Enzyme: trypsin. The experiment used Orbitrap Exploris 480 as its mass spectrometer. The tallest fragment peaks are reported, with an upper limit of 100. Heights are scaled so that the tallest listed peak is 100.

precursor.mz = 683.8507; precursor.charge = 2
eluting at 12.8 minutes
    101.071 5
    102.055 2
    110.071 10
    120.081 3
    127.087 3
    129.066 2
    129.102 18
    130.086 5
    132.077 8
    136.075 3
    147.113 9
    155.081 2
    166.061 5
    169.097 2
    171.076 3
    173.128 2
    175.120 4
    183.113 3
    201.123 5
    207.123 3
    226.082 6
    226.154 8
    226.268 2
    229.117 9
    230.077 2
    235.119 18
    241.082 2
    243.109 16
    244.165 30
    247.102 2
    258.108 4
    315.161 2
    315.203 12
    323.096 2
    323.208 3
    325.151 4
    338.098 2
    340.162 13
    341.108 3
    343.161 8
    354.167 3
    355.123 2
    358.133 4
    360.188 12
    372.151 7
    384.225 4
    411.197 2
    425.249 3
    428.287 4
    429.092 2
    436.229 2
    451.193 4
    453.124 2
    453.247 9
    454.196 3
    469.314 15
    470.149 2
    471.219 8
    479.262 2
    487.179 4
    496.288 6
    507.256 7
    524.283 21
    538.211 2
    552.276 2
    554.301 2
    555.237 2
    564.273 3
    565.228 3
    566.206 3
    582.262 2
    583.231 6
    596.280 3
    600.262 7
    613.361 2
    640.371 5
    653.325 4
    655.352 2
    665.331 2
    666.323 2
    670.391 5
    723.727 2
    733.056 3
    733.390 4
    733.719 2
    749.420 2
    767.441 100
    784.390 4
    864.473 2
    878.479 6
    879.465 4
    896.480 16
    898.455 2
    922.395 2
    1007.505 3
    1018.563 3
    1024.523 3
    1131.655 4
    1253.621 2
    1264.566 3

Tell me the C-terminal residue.
Lysine, symbol K.

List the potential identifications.
LDNQEPGGQIAPK [near certain]

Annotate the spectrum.
767.44 y8+
244.17 y2+
524.28 int(PGGQIA)
129.10 y1-H2O+
243.11 int(NQ)
896.48 y9+
340.16 int(PGGQ)
315.20 y3+
229.12 b2+
147.11 y1+
453.25 int(PGGQI)
343.16 b3+
226.15 y2-H2O+
471.22 b4+
600.26 b5+
372.15 int(NQE)
878.48 y9-H2O+
583.23 b5-NH3+
670.39 y7+
101.07 Imm-Q
130.09 y1-NH3+
201.12 a2+
384.23 y8++
258.11 int(QE)
358.13 int(DNQ)
487.18 int(DNQE)
325.15 b3-H2O+
428.29 y4+
879.47 y9-NH3+
1007.51 y10-NH3+
454.20 b4-NH3+
127.09 int(PG-CO)
230.08 int(DN)
1253.62 y12+
102.06 Imm-E
613.36 y6+
155.08 int(PG)
169.10 int(AP)
922.40 b9-NH3+

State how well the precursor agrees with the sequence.
With a calculated m/z of 683.8517, the error comes to -1.5 ppm.